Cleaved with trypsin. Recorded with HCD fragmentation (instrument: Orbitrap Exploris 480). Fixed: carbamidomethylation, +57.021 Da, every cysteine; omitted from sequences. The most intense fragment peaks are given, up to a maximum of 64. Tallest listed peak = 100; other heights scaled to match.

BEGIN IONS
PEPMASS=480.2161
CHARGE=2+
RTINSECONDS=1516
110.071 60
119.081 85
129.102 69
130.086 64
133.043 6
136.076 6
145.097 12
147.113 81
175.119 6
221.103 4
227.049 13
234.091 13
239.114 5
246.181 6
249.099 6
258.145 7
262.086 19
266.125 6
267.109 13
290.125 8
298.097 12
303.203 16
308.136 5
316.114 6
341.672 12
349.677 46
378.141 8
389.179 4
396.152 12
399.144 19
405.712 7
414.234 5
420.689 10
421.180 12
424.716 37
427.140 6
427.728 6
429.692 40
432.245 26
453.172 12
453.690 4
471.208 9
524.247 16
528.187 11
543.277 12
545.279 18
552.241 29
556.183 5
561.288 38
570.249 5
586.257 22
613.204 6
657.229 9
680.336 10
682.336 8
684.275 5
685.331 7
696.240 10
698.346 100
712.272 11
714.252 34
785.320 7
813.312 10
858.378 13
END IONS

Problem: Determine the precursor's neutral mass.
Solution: The value is 958.418 Da, the product of (m/z − 1.00728) and 2.

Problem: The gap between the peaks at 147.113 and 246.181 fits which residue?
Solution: That is a gap of 99.068, so it matches valine (V) (residue mass 99.068).

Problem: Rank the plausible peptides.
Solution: {"TCHEEGVK": 0.99}

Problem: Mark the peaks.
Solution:
- y1, 147.113
- y2, 246.181
- y3, 303.203
- y4, 432.245
- y5, 561.288
- y6, 698.346
- y6^2, 349.677
- y7, 858.378
- y7^2, 429.692
- b2, 262.086
- b3, 399.144
- b4, 528.187
- b5, 657.229
- b6, 714.252
- b7, 813.312
- y1-H2O, 129.102
- y1-NH3, 130.086
- y4-H2O, 414.234
- y5-H2O, 543.277
- y6-H2O, 680.336
- y7-H2O^2, 420.689
- y7-NH3^2, 421.180
- b6-H2O, 696.240
- a2, 234.091
- a7, 785.320
- p-H2O^2, 471.208
- internal-HE-CO, 239.114
- internal-HE-H2O, 249.099
- internal-HE, 267.109
- internal-CH, 298.097
- internal-EEG, 316.114
- internal-HEE-H2O, 378.141
- internal-HEE, 396.152
- internal-CHE, 427.140
- internal-HEEG, 453.172
- internal-CHEE, 556.183
- imm(H), 110.071
- imm(C(cam)), 133.043

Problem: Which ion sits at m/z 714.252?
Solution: The peak at m/z 714.252 comes from b6, that is, the first 6 residues (TCHEEG), charge 1+.

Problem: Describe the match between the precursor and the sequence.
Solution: m/z (calc) = 480.2162; error = -0.2 ppm.